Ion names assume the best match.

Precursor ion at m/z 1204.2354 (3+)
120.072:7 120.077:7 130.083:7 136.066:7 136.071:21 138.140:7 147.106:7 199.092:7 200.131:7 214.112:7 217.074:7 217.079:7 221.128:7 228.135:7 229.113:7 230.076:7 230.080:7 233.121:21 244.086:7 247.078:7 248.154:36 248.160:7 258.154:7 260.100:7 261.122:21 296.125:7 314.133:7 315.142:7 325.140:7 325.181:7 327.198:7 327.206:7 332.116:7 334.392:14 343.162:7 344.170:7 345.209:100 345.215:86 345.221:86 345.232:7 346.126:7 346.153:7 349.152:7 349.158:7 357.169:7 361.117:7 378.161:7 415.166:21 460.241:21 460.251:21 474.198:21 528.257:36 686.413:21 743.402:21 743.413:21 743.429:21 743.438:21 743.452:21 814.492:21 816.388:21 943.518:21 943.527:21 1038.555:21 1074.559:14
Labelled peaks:
- y2, 248.160
- y3-H2O, 327.206
- y3, 345.215
- y4, 460.241
- y6, 686.413
- y7, 743.429
- y9, 943.518
- y10, 1074.559
Call: VMDNIDQPYYGYNAATDTFEDLMEAGIIDPTK (60%); none of these (40%)
Neutral mass: 3609.684 Da

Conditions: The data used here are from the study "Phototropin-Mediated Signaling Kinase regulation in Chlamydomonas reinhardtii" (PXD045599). The sample was sourced from Chlamydomonas reinhardtii. Peptides were produced with trypsin as the protease. MS used: TripleTOF 5600.